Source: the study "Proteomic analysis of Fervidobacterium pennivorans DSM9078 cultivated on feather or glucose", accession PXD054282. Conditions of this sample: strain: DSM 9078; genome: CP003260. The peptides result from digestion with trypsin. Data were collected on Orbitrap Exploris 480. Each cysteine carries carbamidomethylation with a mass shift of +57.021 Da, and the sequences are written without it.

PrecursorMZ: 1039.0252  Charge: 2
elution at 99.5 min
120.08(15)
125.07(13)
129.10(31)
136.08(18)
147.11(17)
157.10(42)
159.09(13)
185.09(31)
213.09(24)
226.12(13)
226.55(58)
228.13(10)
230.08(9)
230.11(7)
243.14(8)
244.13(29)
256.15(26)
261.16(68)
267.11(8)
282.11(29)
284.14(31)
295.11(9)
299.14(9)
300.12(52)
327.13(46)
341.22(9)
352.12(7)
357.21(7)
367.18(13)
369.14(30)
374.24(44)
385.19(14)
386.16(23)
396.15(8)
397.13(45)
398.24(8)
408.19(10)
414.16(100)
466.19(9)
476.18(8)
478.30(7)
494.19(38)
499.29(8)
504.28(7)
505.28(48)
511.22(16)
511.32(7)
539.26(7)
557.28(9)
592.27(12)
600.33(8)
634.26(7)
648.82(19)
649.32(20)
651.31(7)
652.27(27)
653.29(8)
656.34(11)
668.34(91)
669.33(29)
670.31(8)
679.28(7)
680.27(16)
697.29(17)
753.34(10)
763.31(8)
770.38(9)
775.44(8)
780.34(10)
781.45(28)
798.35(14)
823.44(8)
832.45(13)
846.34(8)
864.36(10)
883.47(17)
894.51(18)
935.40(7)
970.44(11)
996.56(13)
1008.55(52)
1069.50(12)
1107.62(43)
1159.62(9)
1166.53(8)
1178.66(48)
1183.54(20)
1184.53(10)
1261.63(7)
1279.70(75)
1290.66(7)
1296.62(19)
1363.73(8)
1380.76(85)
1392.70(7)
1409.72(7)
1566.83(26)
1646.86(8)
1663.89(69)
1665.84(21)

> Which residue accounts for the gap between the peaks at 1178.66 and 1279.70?
The match is threonine (T): gap 101.04, residue mass 101.05.

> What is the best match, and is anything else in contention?
SPDNPWTTAVNLIYMLNK
Conf.: near certain

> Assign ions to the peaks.
129.10: y1-H2O
136.08: immonium Y
147.11: y1
157.10: a2
159.09: immonium W
185.09: b2
213.09: internal-PD
228.13: internal-NL
230.08: internal-DN
243.14: y2-H2O
244.13: y2-NH3
256.15: internal-PW-CO
261.16: y2
267.11: internal-YM-CO
282.11: b3-H2O
284.14: internal-PW
295.11: internal-YM
300.12: b3
327.13: internal-PDN
341.22: internal-NLI
357.21: y3-NH3
367.18: internal-PWT-H2O
374.24: y3
385.19: internal-PWT
396.15: b4-H2O
397.13: b4-NH3
398.24: internal-AVNL
408.19: internal-IYM
414.16: b4
494.19: b5-NH3
505.28: y4
511.22: b5
557.28: internal-PWTTA
651.31: y5-NH3
656.34: internal-PWTTAV
668.34: y5
679.28: b6-H2O
680.27: b6-NH3
697.29: b6
780.34: b7-H2O
798.35: b7
823.44: y14-H2O²⁺
832.45: y14²⁺
894.51: y7
1008.55: y8
1069.50: b10
1107.62: y9
1178.66: y10
1183.54: b11
1279.70: y11
1296.62: b12
1363.73: y12-NH3
1380.76: y12
1409.72: b13
1566.83: y13
1646.86: y14-NH3
1663.89: y14

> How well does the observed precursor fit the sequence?
Calc. m/z 1039.0248, error +0.4 ppm.